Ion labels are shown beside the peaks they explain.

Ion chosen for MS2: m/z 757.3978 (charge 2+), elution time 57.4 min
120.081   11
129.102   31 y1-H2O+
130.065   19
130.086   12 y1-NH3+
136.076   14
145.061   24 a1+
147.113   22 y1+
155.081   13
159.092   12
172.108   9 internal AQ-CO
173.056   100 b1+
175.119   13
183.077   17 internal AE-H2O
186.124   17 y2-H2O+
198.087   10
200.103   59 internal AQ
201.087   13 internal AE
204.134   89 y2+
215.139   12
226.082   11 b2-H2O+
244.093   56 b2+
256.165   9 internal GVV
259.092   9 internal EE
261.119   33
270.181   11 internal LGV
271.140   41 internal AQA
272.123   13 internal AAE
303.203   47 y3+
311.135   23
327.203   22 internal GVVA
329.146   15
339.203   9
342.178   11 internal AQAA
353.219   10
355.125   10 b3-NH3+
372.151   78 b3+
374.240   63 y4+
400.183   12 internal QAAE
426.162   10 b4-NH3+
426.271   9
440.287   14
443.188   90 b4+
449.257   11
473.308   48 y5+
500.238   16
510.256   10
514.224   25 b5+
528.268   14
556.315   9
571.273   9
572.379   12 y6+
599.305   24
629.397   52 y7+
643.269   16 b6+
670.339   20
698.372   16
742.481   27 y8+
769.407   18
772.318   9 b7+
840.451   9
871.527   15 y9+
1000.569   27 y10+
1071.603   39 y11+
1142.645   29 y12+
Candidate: [Carbamyl]-EAQAAEELGVVAVGK, confident
Modifications: carbamylation on the N-terminus
Theoretical neutral mass: 1512.7784 Da
Precursor mass error: +1.8 ppm
Share of listed intensity explained: 76%
Bonds covered: 14 of 14
Protein match: Apolipoprotein B receptor (APOBR, Q0VD83)
Position in protein: 40-54
Organism: Homo sapiens

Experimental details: The biological material was derived from Homo sapiens. Proteins were cut into peptides with trypsin. Tandem mass spectra were obtained by HCD.